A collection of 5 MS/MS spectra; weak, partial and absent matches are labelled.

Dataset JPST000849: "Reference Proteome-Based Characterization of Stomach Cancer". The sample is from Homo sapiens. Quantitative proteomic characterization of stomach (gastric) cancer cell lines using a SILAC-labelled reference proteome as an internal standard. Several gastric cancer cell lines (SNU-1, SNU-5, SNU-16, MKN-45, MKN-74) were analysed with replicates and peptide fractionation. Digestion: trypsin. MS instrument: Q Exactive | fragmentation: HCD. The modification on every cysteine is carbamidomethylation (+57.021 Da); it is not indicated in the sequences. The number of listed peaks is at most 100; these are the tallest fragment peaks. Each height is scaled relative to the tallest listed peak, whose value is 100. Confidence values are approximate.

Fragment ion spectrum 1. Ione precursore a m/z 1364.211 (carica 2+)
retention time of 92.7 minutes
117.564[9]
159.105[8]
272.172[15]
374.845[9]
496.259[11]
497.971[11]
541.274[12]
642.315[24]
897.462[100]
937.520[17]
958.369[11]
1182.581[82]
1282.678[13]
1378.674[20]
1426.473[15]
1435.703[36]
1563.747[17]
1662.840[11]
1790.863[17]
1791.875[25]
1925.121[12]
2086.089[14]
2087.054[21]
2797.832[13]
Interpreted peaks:
mz,ion
272.172,y2 +PR
897.462,y8
1182.581,y11 +PGM
1378.674,y13 +PV
1435.703,y14 +G
1563.747,y15 +Q
1662.840,y16 +V
2086.089,y21
541.274,b7
642.315,b8 +T
937.520,b11 +PVV
Best match: AVQGGGATPVVGAVQGPVPGMPPMTQAPR [90%]
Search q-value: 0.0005 | Order taken from the database: A1-A7, P9-V11, G12-A13, P17-V18, P19-M21, P22-A27, P28-R29

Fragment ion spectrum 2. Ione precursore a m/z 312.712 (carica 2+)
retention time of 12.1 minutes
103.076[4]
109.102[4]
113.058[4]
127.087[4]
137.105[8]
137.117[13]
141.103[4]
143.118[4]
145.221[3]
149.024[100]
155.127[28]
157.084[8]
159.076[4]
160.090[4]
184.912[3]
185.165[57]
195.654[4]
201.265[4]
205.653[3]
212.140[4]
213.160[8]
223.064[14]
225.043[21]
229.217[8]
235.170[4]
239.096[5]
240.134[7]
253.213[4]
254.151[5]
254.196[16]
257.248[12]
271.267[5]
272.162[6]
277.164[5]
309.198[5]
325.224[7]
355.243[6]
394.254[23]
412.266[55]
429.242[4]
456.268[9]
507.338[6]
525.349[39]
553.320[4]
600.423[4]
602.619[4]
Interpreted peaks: none
Best match: unassigned

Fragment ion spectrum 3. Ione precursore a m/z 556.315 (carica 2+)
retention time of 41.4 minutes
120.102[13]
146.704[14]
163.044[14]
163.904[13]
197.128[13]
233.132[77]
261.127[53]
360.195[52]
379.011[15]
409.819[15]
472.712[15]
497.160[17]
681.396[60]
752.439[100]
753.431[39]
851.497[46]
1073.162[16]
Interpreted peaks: none
Best match: no peptide assigned

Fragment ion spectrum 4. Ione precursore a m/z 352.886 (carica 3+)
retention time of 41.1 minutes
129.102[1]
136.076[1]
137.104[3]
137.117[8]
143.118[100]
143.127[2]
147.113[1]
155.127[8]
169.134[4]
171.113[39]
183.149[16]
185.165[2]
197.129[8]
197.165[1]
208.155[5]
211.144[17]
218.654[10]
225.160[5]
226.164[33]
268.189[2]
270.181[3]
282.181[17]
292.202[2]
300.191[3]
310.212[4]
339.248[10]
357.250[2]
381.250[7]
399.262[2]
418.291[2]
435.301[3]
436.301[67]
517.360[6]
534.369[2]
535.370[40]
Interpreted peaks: none
Best match: no confident match

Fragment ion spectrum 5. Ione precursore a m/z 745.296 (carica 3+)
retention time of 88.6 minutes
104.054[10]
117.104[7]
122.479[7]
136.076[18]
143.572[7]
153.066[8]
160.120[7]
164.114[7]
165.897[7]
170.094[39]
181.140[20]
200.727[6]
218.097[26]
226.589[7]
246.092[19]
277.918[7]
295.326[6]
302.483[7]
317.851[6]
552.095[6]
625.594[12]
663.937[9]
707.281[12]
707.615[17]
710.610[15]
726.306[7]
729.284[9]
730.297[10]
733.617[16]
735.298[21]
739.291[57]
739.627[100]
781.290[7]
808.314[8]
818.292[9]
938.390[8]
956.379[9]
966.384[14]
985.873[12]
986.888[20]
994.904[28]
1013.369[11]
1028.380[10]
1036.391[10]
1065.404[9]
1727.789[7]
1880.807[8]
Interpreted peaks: none
Best match: no peptide assigned